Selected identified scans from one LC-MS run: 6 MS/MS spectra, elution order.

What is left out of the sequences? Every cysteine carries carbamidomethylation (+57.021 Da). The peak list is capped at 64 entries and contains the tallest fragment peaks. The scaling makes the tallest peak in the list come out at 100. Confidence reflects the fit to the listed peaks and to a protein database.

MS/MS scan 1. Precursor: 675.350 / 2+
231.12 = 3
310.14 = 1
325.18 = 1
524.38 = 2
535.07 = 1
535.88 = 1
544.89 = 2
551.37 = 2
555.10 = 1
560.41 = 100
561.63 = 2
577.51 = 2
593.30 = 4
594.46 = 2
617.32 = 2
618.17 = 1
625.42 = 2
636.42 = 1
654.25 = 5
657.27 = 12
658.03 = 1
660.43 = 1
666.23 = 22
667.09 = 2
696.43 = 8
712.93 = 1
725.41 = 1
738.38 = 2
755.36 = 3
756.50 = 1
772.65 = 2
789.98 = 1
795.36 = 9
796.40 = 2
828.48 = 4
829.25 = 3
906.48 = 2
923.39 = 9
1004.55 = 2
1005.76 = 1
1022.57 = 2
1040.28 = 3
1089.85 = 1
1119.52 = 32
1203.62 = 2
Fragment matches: 625.42 = y5; 696.43 = y6 +A; 795.36 = y7 +V; 1119.52 = y10 +PVQ; 560.41 = y10²⁺; 231.12 = b2 +TE; 654.25 = b6; 1040.28 = b10; 1203.62 = b11 +Y; 923.39 = y8 or b9-H2O; 666.23 = precursor-H2O²⁺; 796.40 = y7 13C
Top hit: TEPVQVATDVYK
Confidence: almost certain, 99%
Taxon: Anaerotignum neopropionicum

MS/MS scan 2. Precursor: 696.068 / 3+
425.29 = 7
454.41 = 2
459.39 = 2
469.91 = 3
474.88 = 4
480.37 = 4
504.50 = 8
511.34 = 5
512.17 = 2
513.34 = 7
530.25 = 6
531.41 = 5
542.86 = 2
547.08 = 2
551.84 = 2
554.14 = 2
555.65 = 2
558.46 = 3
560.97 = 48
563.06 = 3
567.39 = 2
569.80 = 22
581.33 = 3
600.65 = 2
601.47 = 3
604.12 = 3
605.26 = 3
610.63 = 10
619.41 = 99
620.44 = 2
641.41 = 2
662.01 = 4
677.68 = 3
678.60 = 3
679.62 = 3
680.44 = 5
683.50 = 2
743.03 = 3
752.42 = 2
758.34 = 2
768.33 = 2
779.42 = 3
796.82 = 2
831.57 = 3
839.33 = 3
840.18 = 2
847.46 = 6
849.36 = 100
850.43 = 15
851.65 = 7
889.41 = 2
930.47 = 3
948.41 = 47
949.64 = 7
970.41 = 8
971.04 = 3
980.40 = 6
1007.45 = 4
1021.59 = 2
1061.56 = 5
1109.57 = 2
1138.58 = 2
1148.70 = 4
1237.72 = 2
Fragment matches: 752.42 = y6; 849.36 = y7 +P; 948.41 = y8 +V; 1061.56 = y9 +I; 1148.70 = y10 +S; 768.33 = b7; 839.33 = b8 +A; 469.91 = b9²⁺ +V; 513.34 = b10²⁺ +S; 1138.58 = b11 +I; 569.80 = b11²⁺; 1237.72 = b12 +V; 619.41 = b12²⁺; 847.46 = b16²⁺; 970.41 = b18²⁺ +FV; 930.47 = y8-H2O; 560.97 = b11-H2O²⁺; 610.63 = b12-H2O²⁺; 840.18 = b8 13C; 850.43 = y7 13C
Top hit: TTQKPVLAVSIVPEETFVK
Confidence: almost certain, 99%
Taxon: Anaerotignum neopropionicum

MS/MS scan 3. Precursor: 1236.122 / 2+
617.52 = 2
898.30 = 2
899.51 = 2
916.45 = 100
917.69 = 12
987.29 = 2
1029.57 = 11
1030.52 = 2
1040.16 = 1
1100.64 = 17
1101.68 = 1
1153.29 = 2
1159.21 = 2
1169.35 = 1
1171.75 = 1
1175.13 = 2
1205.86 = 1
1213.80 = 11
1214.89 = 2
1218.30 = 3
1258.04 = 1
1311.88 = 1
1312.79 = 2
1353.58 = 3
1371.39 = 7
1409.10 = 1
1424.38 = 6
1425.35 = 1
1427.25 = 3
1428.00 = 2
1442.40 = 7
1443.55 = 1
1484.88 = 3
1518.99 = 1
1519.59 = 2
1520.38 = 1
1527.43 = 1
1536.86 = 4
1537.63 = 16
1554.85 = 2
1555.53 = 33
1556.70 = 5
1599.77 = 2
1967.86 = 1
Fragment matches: 916.45 = y9; 1029.57 = y10 +I; 1100.64 = y11 +A; 1213.80 = y12 +I; 1484.88 = y15 +GDV; 1599.77 = y16 +D; 987.29 = b9; 1371.39 = b13; 1442.40 = b14 +A; 1555.53 = b15 +I; 1967.86 = b19; 898.30 = y9-H2O; 1353.58 = b13-H2O; 1537.63 = b15-H2O; 1030.52 = y10 13C; 1101.68 = y11 13C; 1214.89 = y12 13C; 1443.55 = b14 13C; 1556.70 = b15 13C
Top hit: ISSVEDIQDGDVIAIPSDLTNGGR
Confidence: highly likely, 90%
Taxon: Anaerotignum neopropionicum

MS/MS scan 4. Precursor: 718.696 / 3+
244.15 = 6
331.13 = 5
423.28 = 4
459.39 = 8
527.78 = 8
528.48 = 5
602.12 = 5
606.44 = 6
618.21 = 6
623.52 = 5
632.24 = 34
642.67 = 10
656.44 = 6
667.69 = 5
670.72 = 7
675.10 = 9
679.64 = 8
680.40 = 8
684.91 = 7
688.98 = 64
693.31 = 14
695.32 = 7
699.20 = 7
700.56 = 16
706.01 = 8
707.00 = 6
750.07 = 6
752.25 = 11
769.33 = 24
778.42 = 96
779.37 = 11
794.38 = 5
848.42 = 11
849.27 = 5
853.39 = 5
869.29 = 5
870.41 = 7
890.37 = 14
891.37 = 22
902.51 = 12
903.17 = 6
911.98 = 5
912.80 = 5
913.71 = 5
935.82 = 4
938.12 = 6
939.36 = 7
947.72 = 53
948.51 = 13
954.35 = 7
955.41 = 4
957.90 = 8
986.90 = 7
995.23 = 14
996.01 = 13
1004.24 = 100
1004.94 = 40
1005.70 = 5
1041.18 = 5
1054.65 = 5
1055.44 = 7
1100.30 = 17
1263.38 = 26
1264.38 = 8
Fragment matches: 331.13 = y3 +AIK; 606.44 = y5 +FQ; 778.42 = y7 +GD; 891.37 = y8 +L; 1054.65 = y9 +Y; 527.78 = y9²⁺; 642.67 = y11²⁺ +TE; 693.31 = y12²⁺ +T; 750.07 = y13²⁺ +I; 769.33 = b7; 870.41 = b8 +T; 1100.30 = b10 +TE; 1263.38 = b11 +Y; 632.24 = b11²⁺; 688.98 = b12²⁺ +L; 848.42 = b15²⁺ +GDF; 947.72 = b17²⁺ +QA; 1004.24 = b18²⁺ +I; 752.25 = b7-NH3; 853.39 = b8-NH3; 954.35 = b9-NH3; 679.64 = b12-H2O²⁺; 995.23 = b18-H2O²⁺; 779.37 = y7 13C; 955.41 = b9-NH3 13C; 1264.38 = b11 13C
Top hit: GNLDQQITTEYLGDFQAIK
Confidence: almost certain, 99%
Taxon: Acetobacterium wieringae

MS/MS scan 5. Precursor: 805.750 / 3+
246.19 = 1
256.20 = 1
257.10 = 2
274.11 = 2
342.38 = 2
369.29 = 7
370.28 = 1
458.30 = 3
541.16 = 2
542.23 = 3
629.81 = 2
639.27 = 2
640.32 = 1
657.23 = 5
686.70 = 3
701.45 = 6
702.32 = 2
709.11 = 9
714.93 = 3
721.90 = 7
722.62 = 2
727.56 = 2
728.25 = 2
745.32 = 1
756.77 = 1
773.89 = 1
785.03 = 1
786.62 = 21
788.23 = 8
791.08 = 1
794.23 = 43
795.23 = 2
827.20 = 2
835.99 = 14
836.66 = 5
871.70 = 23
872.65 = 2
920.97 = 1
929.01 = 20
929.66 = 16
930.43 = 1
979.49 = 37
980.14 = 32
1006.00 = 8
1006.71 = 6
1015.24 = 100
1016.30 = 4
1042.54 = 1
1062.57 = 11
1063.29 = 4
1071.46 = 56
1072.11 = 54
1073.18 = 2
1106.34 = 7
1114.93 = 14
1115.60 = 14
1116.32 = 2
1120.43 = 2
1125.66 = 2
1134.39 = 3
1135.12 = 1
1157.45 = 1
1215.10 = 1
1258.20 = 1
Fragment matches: 701.45 = y6; 686.70 = y12²⁺; 721.90 = y13²⁺ +A; 786.62 = y14²⁺ +E; 835.99 = y15²⁺ +V; 871.70 = y16²⁺ +A; 929.01 = y17²⁺ +D; 979.49 = y18²⁺ +T; 1015.24 = y19²⁺ +A; 1071.46 = y20²⁺ +I; 714.93 = y20³⁺; 1114.93 = y21²⁺ +S; 458.30 = b4; 1006.00 = y19-H2O²⁺; 1062.57 = y20-H2O²⁺; 369.29 = b3-H2O; 709.11 = y20-H2O³⁺ or y20-NH3³⁺; 370.28 = b3-H2O 13C; 702.32 = y6 13C
Top hit: WSIATDAVEALTDEVIPNKNTK
Confidence: almost certain, 99%
Taxon: Anaerotignum neopropionicum

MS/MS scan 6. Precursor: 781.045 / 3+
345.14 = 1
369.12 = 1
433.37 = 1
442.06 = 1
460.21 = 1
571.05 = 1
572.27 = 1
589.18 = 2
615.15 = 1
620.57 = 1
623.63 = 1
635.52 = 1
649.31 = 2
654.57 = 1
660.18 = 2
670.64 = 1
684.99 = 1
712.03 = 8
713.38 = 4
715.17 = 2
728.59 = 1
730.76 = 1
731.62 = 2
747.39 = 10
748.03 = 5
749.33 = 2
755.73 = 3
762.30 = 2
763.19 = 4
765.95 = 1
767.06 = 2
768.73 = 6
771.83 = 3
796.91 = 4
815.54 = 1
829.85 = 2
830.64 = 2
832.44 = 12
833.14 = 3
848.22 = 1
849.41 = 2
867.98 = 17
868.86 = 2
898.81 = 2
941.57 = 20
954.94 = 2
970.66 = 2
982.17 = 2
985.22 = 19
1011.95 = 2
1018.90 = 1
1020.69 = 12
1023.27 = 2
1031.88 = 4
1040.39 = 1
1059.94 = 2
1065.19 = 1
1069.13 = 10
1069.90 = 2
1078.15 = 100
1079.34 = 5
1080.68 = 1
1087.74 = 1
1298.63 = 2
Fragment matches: 712.03 = y12²⁺; 747.39 = y13²⁺ +A; 796.91 = y14²⁺ +V; 832.44 = y15²⁺ +A; 867.98 = y16²⁺ +A; 941.57 = y17²⁺ +F; 985.22 = y18²⁺ +S; 1020.69 = y19²⁺ +A; 1078.15 = y20²⁺ +D; 1069.13 = y20-H2O²⁺; 589.18 = b6-H2O
Top hit: SVDASFAAVADEWIATMKDGEK
Confidence: highly likely, 90%
Taxon: Anaerotignum neopropionicum

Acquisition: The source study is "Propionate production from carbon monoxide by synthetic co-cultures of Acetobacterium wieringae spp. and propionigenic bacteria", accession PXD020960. The study covers Acetobacterium wieringae and Anaerotignum neopropionicum DSM 3847. The study asks how a synthetic co-culture of the carboxydotrophic acetogen Acetobacterium wieringae strain JM and the propionigenic Anaerotignum neopropionicum converts carbon monoxide into propionate. Co-cultures grown on CO with acetate were sampled for proteomics at the acetogenic phase (day 4) and at later propionigenic phases (days 11 and 15); gel lanes were cut into slices and measured separately. The sample: strain: Acetobacterium wieringae strain JM + Anaerotignum neopropionicum DSM 3847; material: cell pellet; treatment: carbon monoxide with 20 mM acetate; medium: basal medium with 1 mM formate, 0.1 g/L yeast extract, 20 mM acetate, CO/N2/CO2 (50:30:20) headspace; time: day 15; extract: SDS lysate, in-gel trypsin digest; fraction: gel slice 1. Proteins were digested with trypsin. Spectra from LTQ Orbitrap, fragmentation method CID. MS2 resolution: low (0.5 m/z tolerance).